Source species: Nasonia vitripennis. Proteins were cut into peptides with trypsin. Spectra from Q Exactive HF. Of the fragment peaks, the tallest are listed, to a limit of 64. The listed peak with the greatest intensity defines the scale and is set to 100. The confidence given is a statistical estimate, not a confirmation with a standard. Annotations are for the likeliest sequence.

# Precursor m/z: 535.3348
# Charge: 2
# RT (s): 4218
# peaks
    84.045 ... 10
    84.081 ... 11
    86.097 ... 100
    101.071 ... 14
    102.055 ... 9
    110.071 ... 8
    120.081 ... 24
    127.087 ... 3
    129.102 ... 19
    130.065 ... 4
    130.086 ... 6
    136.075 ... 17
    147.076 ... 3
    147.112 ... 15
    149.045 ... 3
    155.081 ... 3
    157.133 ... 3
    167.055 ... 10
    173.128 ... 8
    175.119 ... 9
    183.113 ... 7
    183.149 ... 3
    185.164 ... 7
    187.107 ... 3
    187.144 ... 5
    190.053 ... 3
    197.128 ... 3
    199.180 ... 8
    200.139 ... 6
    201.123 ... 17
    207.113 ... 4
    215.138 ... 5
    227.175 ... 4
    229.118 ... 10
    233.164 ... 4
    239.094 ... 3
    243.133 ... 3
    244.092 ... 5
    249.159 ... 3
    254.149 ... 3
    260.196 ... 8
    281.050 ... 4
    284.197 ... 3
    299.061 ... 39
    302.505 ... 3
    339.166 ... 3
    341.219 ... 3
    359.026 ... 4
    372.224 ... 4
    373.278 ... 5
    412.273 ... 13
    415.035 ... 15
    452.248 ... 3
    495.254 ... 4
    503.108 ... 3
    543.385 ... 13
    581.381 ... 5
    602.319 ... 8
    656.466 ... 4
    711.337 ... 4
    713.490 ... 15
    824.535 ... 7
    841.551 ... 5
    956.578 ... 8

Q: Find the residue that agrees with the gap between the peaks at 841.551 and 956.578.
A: Delta = 115.027; match: aspartate (D) (residue mass 115.027).

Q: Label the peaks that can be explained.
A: 147.112: y1 | 260.196: y2 | 373.278: y3 | 543.385: y5 | 656.466: y6 | 713.490: y7 | 841.551: y8 | 956.578: y9 | 229.118: b2 | 129.102: y1-H2O | 130.086: y1-NH3 | 339.166: b3-H2O | 201.123: a2 | 284.197: int(IGL) | 341.219: int(GIGL) | 84.045: imm Q-NH3 | 84.081: imm K-NH3 | 86.097: imm L/I | 101.071: imm Q

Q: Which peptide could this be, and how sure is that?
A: LDQGIGLILK
Assignment confidence: near certain, 99%

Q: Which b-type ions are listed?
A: b2.

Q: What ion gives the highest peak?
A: It is imm L/I at m/z 86.097: the immonium ion of leucine or isoleucine.